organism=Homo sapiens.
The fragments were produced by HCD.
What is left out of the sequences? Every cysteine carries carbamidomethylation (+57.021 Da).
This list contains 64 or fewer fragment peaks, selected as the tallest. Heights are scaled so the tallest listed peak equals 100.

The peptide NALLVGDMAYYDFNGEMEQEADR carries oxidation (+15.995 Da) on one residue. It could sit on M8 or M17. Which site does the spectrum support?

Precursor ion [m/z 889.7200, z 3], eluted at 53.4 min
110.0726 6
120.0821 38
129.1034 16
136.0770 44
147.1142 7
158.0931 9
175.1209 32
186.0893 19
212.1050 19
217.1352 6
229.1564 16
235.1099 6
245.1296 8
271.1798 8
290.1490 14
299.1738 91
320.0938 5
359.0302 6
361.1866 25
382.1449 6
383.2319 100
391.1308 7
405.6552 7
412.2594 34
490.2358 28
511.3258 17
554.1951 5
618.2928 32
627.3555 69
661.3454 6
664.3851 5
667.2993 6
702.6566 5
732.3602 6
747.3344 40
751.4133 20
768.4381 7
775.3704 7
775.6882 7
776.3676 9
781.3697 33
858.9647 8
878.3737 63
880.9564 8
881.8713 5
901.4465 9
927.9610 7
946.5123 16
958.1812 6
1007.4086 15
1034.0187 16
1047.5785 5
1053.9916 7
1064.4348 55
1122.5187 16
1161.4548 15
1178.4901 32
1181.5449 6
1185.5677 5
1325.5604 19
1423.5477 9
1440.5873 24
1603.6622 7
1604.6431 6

Position of the modification: M8. Written out: NALLVGDM(ox)AYYDFNGEMEQEADR. Putting the modification on M8 matches y(7) at 878.3737, y(9) at 1064.4348 and y(10) at 1178.4901; putting it on M17 does not.

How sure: 99%
Peak identities:
299.17  b(3)
878.37  y(7)
1064.43  y(9)
136.08  imm. Y
747.33  y(6)
120.08  imm. F
412.26  b(4)
618.29  y(5)
1178.49  y(10)
175.12  y(1)
490.24  y(4)
361.19  y(3)
1440.59  y(12)
1325.56  y(11)
186.09  b(2)
511.33  b(5)
1007.41  y(8)
1161.45  y(10)-NH3
290.15  y(2)
158.09  a(2)
901.45  b(9)
1423.55  y(12)-NH3
271.18  a(3)
1603.66  y(13)
391.13  internal GDM(ox)A
235.11  internal AY
382.14  internal M(ox)AY
320.09  internal GDM(ox)